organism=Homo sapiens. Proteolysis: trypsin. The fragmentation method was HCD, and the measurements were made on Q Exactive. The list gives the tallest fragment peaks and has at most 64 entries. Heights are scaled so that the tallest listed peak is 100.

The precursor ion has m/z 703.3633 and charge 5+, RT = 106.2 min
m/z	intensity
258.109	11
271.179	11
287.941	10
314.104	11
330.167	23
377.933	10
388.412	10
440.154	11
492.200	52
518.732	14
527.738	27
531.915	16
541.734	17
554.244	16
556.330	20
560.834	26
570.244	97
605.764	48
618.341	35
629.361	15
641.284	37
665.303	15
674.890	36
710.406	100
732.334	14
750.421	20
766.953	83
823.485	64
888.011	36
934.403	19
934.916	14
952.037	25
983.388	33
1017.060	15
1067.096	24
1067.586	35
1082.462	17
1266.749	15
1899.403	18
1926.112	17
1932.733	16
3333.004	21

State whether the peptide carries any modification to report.
Yes. To report: cyclisation to pyroglutamate on the N-terminus.

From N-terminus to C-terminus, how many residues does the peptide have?
33 residues in total.

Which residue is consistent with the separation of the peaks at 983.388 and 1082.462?
Subtraction gives 99.074, which matches the residue mass of valine (V) (99.068).

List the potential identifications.
(-17.03)-QAPHHAADDGVGAAVTEQELLALDTIRPEHVLR, almost certain, 99%

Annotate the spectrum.
y(12) 2+	710.406
b(12) 2+	570.244
y(13) 2+	766.953
y(14) 2+	823.485
b(10) 2+	492.200
b(13) 2+	605.764
b(14) 2+	641.284
y(11) 2+	674.890
y(15) 2+	888.011
y(10) 2+	618.341
b(10)	983.388
y(9) 2+	560.834
y(16) 2+	952.037
y(18) 2+	1067.096
VTE internal	330.167
y(6)	750.421
b(19) 2+	934.403
b(11) 2+	541.734
b(11)	1082.462
b(5)	554.244
b(16)-H2O 2+	732.334
y(2)-NH3	271.179
EQ internal	258.109

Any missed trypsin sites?
It has none.